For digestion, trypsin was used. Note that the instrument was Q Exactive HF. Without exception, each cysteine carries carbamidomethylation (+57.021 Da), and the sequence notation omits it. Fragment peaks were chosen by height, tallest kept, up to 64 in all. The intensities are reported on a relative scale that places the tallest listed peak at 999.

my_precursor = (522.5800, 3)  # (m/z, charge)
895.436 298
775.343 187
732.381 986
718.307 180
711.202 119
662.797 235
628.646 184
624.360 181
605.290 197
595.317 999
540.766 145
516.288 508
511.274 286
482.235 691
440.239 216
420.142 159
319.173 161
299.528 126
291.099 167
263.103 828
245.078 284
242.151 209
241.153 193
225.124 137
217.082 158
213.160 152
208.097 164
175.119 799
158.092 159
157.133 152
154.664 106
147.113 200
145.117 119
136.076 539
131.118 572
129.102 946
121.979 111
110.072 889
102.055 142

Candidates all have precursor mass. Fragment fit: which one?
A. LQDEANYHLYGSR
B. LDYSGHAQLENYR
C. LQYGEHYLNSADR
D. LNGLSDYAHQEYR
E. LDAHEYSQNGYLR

Answer: A
Tally of matched b and y ions: 10 for A, 1 for B, 3 for C, 1 for D and 1 for E.

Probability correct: 90%
What each peak is:
595.317	y5
732.381	y6
110.072	imm H
175.119	y1
482.235	y4
136.076	imm Y
895.436	y7
245.078	internal-DE
662.797	y11^2+
242.151	b2
605.290	y10^2+
718.307	y12-17^2+
319.173	y3
158.092	y1-17
217.082	internal-DE-28
540.766	y9^2+
102.055	imm E
225.124	b2-17